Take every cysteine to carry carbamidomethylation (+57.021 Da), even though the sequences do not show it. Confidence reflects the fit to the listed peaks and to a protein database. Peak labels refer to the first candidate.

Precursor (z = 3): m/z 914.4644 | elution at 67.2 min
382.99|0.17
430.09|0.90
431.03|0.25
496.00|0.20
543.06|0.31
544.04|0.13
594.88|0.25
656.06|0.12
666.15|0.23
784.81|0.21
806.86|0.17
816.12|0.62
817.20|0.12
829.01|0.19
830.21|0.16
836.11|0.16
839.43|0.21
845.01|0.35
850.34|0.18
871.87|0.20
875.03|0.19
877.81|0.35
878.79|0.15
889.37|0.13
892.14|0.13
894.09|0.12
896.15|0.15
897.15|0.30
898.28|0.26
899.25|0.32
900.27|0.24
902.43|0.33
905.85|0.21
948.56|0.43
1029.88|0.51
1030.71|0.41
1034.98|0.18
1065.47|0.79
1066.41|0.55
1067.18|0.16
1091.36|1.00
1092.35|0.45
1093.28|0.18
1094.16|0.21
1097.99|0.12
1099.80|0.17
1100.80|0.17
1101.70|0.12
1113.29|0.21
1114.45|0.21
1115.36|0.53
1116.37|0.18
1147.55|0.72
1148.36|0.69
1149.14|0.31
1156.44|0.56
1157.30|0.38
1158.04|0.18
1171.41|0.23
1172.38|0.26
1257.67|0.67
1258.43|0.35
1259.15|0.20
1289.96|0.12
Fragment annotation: 430.09 is y4, 543.06 is y5, 816.12 is y15++, 948.56 is y18++, 1029.88 is y19++, 1065.47 is y20++, 1115.36 is y21++, 1257.67 is y24++, 850.34 is b17++, 1156.44 is b22++, 431.03 is y4 isotope, 544.04 is y5 isotope
Candidate: QVGDLVAYAGHPLGSYAEEQILPADK [confident, 99%]
Modifications: none
Explained intensity: 31%
Bond coverage: 9 of 25
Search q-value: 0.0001

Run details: Protease for the digest: trypsin. Fragmentation method: CID. MS2 resolution: low (0.5 m/z tolerance).